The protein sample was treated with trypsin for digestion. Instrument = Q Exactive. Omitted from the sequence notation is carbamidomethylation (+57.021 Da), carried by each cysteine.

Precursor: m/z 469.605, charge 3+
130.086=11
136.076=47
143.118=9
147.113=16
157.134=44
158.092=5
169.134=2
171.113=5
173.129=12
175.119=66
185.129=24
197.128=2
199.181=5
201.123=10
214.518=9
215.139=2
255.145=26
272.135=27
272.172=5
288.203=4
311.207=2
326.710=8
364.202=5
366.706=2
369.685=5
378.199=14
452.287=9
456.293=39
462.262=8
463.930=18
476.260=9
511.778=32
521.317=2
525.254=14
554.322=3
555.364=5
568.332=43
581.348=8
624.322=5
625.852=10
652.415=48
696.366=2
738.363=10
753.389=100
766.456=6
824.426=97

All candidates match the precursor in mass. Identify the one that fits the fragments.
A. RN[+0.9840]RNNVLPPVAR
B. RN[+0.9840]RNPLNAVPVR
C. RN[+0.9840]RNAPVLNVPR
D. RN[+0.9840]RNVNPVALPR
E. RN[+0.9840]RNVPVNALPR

Choice D (RN[+0.9840]RNVNPVALPR).

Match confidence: 0.95
Ions assigned: 143.118 is internal VA-CO | 157.134 is internal AL-CO | 158.092 is y1-NH3 | 169.134 is internal PV-CO | 171.113 is internal VA | 175.119 is y1 | 185.129 is internal AL | 197.128 is internal PV | 255.145 is y2-NH3 | 272.135 is b2 | 272.172 is y2 | 326.710 is y6++ | 369.685 is b6-NH3++ | 378.199 is b6++ | 456.293 is y4 | 463.930 is parent-NH3+++ | 476.260 is b8++ | 511.778 is b9++ | 525.254 is b4-NH3 | 555.364 is y5 | 624.322 is b5-NH3 | 625.852 is y11++ | 652.415 is y6 | 738.363 is b6-NH3 | 766.456 is y7